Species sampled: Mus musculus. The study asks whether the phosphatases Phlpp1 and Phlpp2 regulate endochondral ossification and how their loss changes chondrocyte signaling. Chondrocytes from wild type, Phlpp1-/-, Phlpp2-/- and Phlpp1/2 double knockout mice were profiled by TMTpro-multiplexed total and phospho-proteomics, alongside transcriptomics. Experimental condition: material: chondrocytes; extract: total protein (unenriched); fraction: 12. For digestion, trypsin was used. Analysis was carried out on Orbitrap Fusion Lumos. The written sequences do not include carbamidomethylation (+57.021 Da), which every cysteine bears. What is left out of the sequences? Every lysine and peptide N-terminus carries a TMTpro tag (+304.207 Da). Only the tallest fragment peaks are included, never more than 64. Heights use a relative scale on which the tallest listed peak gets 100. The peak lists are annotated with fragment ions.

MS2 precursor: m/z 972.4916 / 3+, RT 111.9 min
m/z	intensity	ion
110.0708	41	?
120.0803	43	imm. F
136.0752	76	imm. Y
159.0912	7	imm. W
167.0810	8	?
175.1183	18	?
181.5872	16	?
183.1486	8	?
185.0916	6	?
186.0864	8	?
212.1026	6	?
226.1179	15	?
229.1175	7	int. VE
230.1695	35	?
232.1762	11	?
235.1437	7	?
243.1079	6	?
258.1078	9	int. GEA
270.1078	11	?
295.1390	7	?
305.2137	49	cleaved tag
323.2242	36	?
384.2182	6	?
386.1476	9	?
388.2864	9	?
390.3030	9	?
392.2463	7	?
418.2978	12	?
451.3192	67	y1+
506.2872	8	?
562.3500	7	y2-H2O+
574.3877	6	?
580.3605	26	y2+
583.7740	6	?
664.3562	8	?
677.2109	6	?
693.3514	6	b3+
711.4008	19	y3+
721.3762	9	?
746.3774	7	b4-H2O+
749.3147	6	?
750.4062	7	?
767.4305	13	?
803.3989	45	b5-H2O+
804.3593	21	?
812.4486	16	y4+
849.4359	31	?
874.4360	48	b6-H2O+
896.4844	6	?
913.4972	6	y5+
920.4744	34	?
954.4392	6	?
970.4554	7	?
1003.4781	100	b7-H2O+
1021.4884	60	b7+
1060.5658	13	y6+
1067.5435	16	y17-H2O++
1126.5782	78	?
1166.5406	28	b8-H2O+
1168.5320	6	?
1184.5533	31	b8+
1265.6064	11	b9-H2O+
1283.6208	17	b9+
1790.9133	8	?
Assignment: W[Oxidation]GEAGAEYVVESTGVFTTMEK
Est. probability: 70%
Could also be: another sequence or form - 30%
Precursor neutral mass: 2914.453 Da